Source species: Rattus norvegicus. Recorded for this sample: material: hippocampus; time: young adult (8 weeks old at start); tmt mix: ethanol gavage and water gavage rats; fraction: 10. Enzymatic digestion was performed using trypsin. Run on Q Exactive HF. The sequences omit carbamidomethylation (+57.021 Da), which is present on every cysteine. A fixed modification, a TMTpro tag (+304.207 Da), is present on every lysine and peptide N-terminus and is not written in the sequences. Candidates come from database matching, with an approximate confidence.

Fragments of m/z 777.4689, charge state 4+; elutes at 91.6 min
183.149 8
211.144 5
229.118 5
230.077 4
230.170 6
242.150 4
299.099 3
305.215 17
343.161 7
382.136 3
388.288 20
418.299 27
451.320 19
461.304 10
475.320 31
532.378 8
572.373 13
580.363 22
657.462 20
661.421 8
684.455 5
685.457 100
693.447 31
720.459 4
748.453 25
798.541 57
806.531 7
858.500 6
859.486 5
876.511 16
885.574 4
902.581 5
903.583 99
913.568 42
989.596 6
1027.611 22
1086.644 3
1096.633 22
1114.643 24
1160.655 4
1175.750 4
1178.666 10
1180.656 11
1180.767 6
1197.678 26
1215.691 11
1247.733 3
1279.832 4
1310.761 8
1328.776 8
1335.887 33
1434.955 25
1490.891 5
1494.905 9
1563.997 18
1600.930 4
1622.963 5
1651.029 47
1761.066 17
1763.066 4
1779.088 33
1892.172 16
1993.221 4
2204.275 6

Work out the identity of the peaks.
451.32 (y1) | 580.36 (y2) | 693.45 (y3) | 806.53 (y4) | 903.58 (y5) | 1335.89 (y6) | 1434.96 (y7) | 1564.00 (y8) | 1651.03 (y9) | 1779.09 (y10) | 1892.17 (y11) | 1993.22 (y12) | 418.30 (b1) | 475.32 (b2) | 572.37 (b3) | 685.46 (b4) | 798.54 (b5) | 913.57 (b6) | 1027.61 (b7) | 1114.64 (b8) | 1215.69 (b9) | 1328.78 (b10) | 2204.28 (b15) | 885.57 (y5-H2O) | 1761.07 (y10-H2O) | 1096.63 (b8-H2O) | 1197.68 (b9-H2O) | 1310.76 (b10-H2O) | 657.46 (a4) | 1086.64 (a8) | 183.15 (int(PI-CO)) | 211.14 (int(PI)) | 229.12 (int(LD)) | 230.08 (int(DN)) | 242.15 (int(LQ)) | 343.16 (int(LDN)) | 532.38 (int(VK)) | 661.42 (int(EVK)) | 748.45 (int(SEVK)) | 305.22 (cleaved tag)

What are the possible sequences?
1. IGPILDNSTLQSEVKPILEK (confidence 99%)

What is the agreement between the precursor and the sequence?
The theoretical value, m/z 777.4690, yields a relative error of -0.2 ppm.

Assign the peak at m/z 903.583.
At m/z 903.583: y5, corresponding to the last 5 residues (PILEK), charge 1+.